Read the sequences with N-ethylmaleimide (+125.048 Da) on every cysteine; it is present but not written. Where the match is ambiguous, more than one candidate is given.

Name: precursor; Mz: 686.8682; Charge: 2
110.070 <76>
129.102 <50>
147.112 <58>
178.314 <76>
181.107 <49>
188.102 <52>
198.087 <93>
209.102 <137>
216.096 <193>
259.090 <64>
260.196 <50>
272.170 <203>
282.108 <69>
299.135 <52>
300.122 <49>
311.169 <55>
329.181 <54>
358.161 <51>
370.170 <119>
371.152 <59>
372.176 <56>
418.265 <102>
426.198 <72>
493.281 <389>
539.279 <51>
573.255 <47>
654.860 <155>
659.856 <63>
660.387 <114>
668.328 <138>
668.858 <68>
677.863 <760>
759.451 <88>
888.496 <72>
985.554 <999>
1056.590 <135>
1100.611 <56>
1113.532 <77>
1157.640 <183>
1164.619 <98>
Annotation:
m/z 147.112: y1 +K
m/z 260.196: y2 +I
m/z 418.265: y4 +TG
m/z 660.387: y6 +LE
m/z 759.451: y7 +V
m/z 888.496: y8 +E
m/z 985.554: y9 +P
m/z 493.281: y9++
m/z 1056.590: y10 +A
m/z 1157.640: y11 +T
m/z 216.096: b2 +QS
m/z 1113.532: b11
m/z 129.102: y1-H2O
m/z 198.087: b2-H2O
m/z 299.135: b3-H2O
m/z 300.122: b3-NH3
m/z 370.170: b4-H2O
m/z 371.152: b4-NH3
m/z 188.102: a2
m/z 677.863: parent-H2O++
Peptide matches:
  QSTAPEVLETGIK: 99%
Modified residues: none; Elemental formula: C59H101N15O22; Theoretical neutral mass: 1371.7246 Da; Precursor error: -2.0 ppm; Neutral mass: 1371.722 Da; Specificity: one end was not made by the enzyme; Order not shown by the fragments: Q1-S2, L8-E9, T10-G11

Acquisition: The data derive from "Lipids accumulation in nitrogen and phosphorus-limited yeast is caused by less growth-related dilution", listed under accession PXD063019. Species listed for the study: Yarrowia lipolytica and Rhodotorula toruloides. Sample details: strain: IFO0880; material: cells; method: label-free data-dependent acquisition, Orbitrap Fusion Lumos. The proteins were cleaved with trypsin. The fragments were produced by HCD.